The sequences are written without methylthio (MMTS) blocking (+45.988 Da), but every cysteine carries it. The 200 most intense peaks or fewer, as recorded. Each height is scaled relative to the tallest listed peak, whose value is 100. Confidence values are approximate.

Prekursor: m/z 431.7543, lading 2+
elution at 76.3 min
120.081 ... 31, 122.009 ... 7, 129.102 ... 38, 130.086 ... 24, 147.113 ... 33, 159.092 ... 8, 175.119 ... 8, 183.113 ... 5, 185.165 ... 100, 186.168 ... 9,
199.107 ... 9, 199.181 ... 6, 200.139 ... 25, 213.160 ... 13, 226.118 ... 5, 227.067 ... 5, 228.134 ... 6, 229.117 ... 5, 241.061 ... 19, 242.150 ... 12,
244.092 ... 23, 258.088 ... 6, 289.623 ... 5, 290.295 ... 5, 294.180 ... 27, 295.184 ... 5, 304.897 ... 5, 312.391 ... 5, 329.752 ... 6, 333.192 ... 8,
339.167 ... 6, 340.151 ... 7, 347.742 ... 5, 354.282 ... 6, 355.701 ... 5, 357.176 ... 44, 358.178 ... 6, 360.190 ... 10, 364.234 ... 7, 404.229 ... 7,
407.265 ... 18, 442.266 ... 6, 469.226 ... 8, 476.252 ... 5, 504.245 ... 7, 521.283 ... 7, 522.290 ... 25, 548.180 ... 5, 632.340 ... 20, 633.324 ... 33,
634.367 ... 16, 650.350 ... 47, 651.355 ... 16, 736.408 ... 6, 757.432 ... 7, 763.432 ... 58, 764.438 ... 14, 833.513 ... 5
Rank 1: VLQDLFK (99%)
Monoisotopic mass: 861.4960 Da
Mass error: -2.3 ppm
Explained intensity: 70%
Cleavages seen: 6 of 6
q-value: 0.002
Protein: Poly [ADP-ribose] polymerase (AXG93_960s1190, A0A176VF79)
Ions assigned: 120.081 -> F immonium | 129.102 -> y1-H2O | 130.086 -> y1-NH3 | 147.113 -> y1 | 185.165 -> a2 | 186.168 -> a2+i | 213.160 -> b2 | 229.117 -> DL internal | 242.150 -> LQ internal | 244.092 -> QD internal | 294.180 -> y2 | 295.184 -> y2+i | 357.176 -> LQD internal | 358.178 -> LQD internal+i | 407.265 -> y3 | 504.245 -> QDLF internal | 522.290 -> y4 | 632.340 -> y5-H2O | 633.324 -> y5-NH3 | 650.350 -> y5 | 651.355 -> y5+i | 763.432 -> y6 | 764.438 -> y6+i

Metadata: The sample was prepared from Marchantia polymorpha. Proteins were cut into peptides with trypsin. These are HCD spectra acquired on Orbitrap Exploris 480.